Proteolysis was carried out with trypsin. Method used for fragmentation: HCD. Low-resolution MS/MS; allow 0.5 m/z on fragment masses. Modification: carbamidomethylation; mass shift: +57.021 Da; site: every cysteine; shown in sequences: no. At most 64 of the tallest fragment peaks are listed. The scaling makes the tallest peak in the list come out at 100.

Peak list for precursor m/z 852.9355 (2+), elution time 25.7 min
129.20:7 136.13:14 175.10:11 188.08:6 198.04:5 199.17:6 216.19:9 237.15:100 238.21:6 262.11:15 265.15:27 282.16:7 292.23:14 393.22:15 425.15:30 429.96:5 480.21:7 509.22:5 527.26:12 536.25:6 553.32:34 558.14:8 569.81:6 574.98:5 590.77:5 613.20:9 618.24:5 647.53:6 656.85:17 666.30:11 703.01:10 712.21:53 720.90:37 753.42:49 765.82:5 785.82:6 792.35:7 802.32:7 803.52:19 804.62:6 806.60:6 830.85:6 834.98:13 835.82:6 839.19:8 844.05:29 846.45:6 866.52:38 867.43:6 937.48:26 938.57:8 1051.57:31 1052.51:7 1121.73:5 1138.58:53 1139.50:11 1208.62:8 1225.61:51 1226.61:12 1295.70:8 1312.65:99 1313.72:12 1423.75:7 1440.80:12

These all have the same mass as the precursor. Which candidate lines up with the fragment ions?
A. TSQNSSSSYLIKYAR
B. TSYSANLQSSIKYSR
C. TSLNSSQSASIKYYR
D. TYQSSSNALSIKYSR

Best fit: D
How many b and y ions match? 3 for A, 8 for B, 5 for C and 23 for D.

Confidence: almost certain
Peak assignments:
| m/z | ion |
|---|---|
| 136.13 | Imm-Y |
| 175.10 | y1 |
| 237.15 | a2 |
| 262.11 | y2 |
| 265.15 | b2 |
| 393.22 | b3 |
| 425.15 | y3 |
| 480.21 | b4 |
| 536.25 | y4-NH3 |
| 553.32 | y4 |
| 569.81 | y10++ |
| 613.20 | y11++ |
| 656.85 | y12++ |
| 666.30 | y5 |
| 720.90 | y13++ |
| 753.42 | y6 |
| 765.82 | b14++ |
| 802.32 | y14++ |
| 839.19 | b8 |
| 844.05 | parent-H2O++ |
| 866.52 | y7 |
| 867.43 | y7 iso1 |
| 937.48 | y8 |
| 938.57 | y8 iso1 |
| 1051.57 | y9 |
| 1052.51 | y9 iso1 |
| 1138.58 | y10 |
| 1139.50 | y10 iso1 |
| 1208.62 | y11-NH3 |
| 1225.61 | y11 |
| 1226.61 | y11 iso1 |
| 1295.70 | y12-NH3 |
| 1312.65 | y12 |
| 1313.72 | y12 iso1 |
| 1423.75 | y13-NH3 |
| 1440.80 | y13 |